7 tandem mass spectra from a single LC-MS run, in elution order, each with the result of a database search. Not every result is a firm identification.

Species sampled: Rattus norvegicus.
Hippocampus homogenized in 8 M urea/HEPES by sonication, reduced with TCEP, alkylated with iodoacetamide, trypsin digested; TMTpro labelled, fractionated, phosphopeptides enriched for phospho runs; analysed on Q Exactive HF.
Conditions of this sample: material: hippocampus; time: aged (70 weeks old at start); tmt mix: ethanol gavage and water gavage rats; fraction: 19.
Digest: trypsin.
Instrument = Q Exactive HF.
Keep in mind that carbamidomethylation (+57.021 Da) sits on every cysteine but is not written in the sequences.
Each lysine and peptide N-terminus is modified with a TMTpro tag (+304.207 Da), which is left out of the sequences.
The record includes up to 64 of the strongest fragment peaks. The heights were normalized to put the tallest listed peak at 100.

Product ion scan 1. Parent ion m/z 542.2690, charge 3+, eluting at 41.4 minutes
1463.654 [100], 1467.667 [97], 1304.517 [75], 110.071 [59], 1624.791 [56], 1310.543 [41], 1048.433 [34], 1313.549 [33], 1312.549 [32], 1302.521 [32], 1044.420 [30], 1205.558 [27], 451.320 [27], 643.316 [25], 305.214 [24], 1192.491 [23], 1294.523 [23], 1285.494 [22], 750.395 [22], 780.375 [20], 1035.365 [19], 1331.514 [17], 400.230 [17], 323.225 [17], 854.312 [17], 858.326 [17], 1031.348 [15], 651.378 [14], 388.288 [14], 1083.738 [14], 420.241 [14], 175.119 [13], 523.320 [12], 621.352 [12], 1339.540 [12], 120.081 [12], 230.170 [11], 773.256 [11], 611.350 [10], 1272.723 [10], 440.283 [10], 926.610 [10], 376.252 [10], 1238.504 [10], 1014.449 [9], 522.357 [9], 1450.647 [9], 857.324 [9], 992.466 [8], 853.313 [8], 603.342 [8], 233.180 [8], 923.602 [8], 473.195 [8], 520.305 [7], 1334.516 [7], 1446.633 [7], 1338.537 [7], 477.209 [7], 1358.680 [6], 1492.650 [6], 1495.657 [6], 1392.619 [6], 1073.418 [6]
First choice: no confident match

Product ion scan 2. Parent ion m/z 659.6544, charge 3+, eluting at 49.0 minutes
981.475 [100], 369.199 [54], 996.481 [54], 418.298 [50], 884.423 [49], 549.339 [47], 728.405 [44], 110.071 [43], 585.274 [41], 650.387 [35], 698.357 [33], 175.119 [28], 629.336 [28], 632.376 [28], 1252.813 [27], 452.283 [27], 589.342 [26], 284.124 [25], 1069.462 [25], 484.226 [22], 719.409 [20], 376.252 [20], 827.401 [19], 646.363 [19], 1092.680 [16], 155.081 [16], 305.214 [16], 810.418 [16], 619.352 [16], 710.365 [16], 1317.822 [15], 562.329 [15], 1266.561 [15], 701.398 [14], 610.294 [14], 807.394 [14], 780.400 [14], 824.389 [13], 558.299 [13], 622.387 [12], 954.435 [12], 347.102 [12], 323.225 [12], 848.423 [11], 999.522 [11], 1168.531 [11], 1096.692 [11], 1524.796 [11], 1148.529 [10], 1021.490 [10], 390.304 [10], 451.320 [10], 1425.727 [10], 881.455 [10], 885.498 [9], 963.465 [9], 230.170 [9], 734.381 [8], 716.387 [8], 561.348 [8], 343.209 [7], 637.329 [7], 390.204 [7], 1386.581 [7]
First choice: IMTCADPGEITN[+0.9840]GHR
Conf.: 99%
Modified residues: deamidation on N12
Formula: C75[13C]7H134N22[15N]2O28S2
Bond coverage: 13 of 14
Species: Rattus norvegicus
Labelled peaks: Imm-H at 110.071, int. PG at 155.081, y1 at 175.119, int. ADP at 284.124, whole tag at 305.214, int. CAD at 347.102, y3 at 369.199, a1 at 390.304, b1 at 418.298, y4 at 484.226, b2 at 549.339, y5 at 585.274, a3 at 622.387, b3-H2O at 632.376, b3 at 650.387, y6 at 698.357, b4 at 810.418, y7 at 827.401, b5 at 881.455, y8 at 884.423, y9-H2O at 963.465, y9 at 981.475, b6 at 996.481

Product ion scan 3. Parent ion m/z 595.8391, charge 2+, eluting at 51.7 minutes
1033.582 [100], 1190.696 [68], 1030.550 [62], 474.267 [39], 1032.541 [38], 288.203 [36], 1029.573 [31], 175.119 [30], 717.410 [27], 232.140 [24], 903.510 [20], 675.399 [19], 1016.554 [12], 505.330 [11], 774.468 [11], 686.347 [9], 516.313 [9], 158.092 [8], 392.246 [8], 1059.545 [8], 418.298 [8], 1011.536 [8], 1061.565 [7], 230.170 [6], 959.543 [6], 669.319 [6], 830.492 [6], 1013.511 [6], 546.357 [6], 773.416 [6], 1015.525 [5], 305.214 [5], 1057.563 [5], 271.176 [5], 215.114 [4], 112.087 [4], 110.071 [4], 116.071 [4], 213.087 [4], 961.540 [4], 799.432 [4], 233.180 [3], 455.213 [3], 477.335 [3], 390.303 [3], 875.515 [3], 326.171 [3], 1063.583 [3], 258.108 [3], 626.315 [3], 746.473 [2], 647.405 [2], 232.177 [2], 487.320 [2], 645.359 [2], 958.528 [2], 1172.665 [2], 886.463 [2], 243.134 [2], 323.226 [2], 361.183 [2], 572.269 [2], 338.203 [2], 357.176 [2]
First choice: SLPDLEGR
Conf.: 99%
Modified residues: only the fixed ones
Formula: C45[13C]7H88N12[15N]2O17
Bond coverage: 6 of 7
Species: Rattus norvegicus
Specificity: one end was not made by the enzyme
Labelled peaks: Imm-R-NH3 at 112.087, y1-NH3 at 158.092, y1 at 175.119, y2-NH3 at 215.114, y2 at 232.140, whole tag at 305.214, int. LPD at 326.171, y3 at 361.183, b1 at 392.246, int. PDLE at 455.213, y4 at 474.267, a2 at 477.335, b2-H2O at 487.320, b2 at 505.330, y5-NH3 at 572.269, y6-NH3 at 669.319, y6 at 686.347, b4 at 717.410, y7 at 799.432, b5 at 830.492, b6 at 959.543, b7 at 1016.554

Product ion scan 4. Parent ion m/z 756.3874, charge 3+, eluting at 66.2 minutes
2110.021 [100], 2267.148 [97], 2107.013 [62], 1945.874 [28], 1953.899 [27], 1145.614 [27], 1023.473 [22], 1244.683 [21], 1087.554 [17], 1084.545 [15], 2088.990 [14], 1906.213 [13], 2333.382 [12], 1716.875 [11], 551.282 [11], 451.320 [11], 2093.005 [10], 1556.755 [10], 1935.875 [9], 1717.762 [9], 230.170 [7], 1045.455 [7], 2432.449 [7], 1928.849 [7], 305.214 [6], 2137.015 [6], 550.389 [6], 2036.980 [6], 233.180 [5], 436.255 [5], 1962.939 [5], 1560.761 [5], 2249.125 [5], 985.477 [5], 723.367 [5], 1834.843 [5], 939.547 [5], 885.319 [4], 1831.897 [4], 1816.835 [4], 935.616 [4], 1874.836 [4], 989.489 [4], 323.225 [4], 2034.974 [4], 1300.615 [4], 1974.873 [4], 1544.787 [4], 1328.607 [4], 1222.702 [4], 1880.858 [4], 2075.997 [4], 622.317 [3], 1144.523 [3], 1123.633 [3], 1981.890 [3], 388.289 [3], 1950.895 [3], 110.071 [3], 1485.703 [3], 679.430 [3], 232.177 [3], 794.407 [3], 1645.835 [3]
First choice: MDATANDVPSPYEVK and a sodium ion in place of a proton (+21.982 Da), position not fixed by the fragments
Conf.: 90%
Species: Rattus norvegicus
Labelled peaks: whole tag at 305.214, b1 at 436.255, y1 at 451.320, y2 at 550.389, b2 at 551.282, b3 at 622.317, y3 at 679.430, b4 at 723.367, b5 at 794.407, y5 at 939.547, b7 at 1045.455, y7 at 1123.633, b8 at 1144.523, y8 at 1222.702, a10 at 1300.615, b10 at 1328.607, y11 at 1544.787, y12 at 1645.835, y13 at 1716.875, b13 at 1717.762, b14 at 1816.835, y14 at 1831.897, precursor at 2267.148

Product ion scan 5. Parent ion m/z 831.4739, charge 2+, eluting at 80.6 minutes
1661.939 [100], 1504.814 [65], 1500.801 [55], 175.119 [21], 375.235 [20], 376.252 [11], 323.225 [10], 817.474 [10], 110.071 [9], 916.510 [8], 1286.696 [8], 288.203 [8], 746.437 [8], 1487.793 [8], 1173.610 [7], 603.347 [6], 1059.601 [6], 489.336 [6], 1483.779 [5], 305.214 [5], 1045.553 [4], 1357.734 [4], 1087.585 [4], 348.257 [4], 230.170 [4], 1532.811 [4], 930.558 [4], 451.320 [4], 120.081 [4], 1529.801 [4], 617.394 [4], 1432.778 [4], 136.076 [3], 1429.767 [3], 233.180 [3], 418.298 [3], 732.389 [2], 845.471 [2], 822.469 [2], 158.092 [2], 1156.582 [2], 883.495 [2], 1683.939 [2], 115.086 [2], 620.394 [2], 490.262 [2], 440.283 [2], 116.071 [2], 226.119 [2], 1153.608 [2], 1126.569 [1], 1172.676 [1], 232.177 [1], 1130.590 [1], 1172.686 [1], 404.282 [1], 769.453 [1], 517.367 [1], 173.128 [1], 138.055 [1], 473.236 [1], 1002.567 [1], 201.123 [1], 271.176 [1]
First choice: AIQEALELDSIR
Conf.: 99%
Modified residues: only the fixed ones
Formula: C66[13C]7H125N17[15N]2O24
Bond coverage: 11 of 11
Species: Rattus norvegicus
Specificity: one end was not made by the enzyme
Labelled peaks: y1-NH3 at 158.092, y1 at 175.119, y2-NH3 at 271.176, y2 at 288.203, whole tag at 305.214, a1 at 348.257, y3 at 375.235, b1 at 376.252, y4-NH3 at 473.236, b2 at 489.336, y4 at 490.262, y5 at 603.347, b3 at 617.394, y6 at 732.389, b4 at 746.437, b5 at 817.474, precursor-H2O(2+) at 822.469, y7 at 845.471, y8 at 916.510, b6 at 930.558, y9 at 1045.553, b7 at 1059.601, y10-NH3 at 1156.582, b8 at 1172.686, y10 at 1173.610, y11 at 1286.696, precursor at 1661.939

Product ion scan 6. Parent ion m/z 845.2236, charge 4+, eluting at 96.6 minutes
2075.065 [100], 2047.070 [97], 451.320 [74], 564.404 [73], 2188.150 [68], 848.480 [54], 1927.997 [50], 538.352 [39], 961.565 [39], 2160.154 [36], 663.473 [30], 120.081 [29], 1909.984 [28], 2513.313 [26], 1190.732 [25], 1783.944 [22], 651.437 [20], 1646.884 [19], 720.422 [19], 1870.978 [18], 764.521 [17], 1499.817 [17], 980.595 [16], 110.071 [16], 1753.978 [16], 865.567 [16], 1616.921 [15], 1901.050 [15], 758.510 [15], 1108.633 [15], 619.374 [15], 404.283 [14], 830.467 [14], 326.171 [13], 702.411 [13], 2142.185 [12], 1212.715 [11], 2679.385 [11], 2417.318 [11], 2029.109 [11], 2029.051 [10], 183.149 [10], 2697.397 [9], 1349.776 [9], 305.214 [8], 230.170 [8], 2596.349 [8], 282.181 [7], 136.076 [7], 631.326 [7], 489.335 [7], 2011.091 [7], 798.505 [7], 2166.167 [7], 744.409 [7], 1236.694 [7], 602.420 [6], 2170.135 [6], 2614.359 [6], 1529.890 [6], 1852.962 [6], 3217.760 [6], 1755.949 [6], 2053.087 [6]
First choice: unidentified

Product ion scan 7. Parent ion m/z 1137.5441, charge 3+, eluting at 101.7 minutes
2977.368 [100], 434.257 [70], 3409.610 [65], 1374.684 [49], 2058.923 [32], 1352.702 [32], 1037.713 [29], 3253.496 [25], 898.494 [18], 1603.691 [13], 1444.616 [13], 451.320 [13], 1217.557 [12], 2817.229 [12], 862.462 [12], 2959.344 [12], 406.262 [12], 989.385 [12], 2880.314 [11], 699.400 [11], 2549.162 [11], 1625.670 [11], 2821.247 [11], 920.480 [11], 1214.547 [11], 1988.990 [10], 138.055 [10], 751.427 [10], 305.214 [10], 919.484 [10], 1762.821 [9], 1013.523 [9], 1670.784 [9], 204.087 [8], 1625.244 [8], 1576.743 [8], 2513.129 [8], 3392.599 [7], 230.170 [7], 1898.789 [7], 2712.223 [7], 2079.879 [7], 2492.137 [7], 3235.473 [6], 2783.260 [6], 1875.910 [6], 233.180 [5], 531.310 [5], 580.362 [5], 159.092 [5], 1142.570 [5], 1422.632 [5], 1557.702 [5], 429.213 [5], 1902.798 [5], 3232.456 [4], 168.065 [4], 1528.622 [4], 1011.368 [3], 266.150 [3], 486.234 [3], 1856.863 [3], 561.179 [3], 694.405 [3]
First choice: EPPAYGPMCDILWSDPLEDFGNEK with a sodium ion in place of a proton (+21.982 Da); the site is not settled
Conf.: 90%
Species: Rattus norvegicus
Labelled peaks: Imm-W at 159.092, int. PPA at 266.150, whole tag at 305.214, a1 at 406.262, int. PPAY at 429.213, b1 at 434.257, y1 at 451.320, int. PPAYG at 486.234, b2 at 531.310, y2 at 580.362, y3 at 694.405, b4 at 699.400, y4 at 751.427, b5 at 862.462, y5 at 898.494, b6 at 919.484, b6 iso1 at 920.480, y6 at 1013.523, y7 at 1142.570, y9 at 1352.702, b10 at 1422.632, y11 at 1576.743, y12 at 1762.821, y13 at 1875.910, y14 at 1988.990, b15 at 2058.923, y18 at 2492.137, b19 at 2513.129, y19 at 2549.162, y20 at 2712.223, y21 at 2783.260, y22 at 2880.314, y23-H2O at 2959.344, y23 at 2977.368